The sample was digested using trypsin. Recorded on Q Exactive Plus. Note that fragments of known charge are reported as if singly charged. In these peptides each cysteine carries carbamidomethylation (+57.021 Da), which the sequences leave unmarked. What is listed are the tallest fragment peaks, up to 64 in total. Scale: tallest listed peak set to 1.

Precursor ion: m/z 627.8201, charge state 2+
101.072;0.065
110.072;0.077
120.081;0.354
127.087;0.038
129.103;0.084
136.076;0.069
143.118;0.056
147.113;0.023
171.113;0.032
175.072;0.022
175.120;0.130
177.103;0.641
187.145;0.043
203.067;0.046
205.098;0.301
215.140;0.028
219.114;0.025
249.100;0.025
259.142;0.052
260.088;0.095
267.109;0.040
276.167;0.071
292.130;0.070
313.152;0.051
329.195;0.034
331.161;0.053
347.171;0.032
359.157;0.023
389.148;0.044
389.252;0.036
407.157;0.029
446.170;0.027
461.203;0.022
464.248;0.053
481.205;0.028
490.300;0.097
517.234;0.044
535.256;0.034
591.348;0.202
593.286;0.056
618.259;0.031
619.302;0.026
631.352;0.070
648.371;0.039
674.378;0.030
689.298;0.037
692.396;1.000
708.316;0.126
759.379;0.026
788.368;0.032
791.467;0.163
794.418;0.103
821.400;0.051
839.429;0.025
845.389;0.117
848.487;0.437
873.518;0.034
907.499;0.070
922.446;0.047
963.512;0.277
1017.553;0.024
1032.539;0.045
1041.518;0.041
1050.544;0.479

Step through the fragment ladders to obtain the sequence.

Converting the precursor at m/z 627.8201 (2+) to neutral mass gives 1253.626 Da.

y ions read from the C-terminal end; the starting point is water plus a proton (19.018):
y1 175.120: +156.102 = R
y2 276.167: +101.047 = T
y3 389.252: +113.085 = L/I
y4 490.300: +101.048 = T
y5 591.348: +101.048 = T
y6 692.396: +101.048 = T
y7 791.467: +99.071 = V
y8 848.487: +57.020 = G
y9 963.512: +115.025 = D
y10 1050.544: +87.032 = S
Gap from the last y ion to MH+: 204.09 = possibly F + G

From the N-terminus, the b series, with one proton (1.007) as its origin:
b2 205.098: +204.091 = possibly F + G
b3 292.130: +87.032 = S
b4 407.157: +115.027 = D

What the steps support is [gap 204.091]SDGVTTTLTR; they leave the rest open. Leu and Ile weigh the same, so both are written L.

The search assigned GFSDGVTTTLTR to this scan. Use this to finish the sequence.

204.091: GF, 204.090 by calculation
Whole peptide: calculated 1253.625 Da, measured 1253.626.

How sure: very high
Ions assigned: y1 175.120 | y2 276.167 | y3 389.252 | y4 490.300 | y5 591.348 | y6 692.396 | y7 791.467 | y8 848.487 | y9 963.512 | y10 1050.544 | b2 205.098 | b3 292.130 | b4 407.157 | y2-17 259.142 | y10-18 1032.539 | b4-18 389.148 | b5-18 446.170 | a2 177.103 | prec-17^2 619.302 | internal-SD-28 175.072 | internal-TL-28 187.145 | internal-SD 203.067 | internal-TL 215.140 | internal-SDG 260.088 | internal-SDGV 359.157 | Imm-F 120.081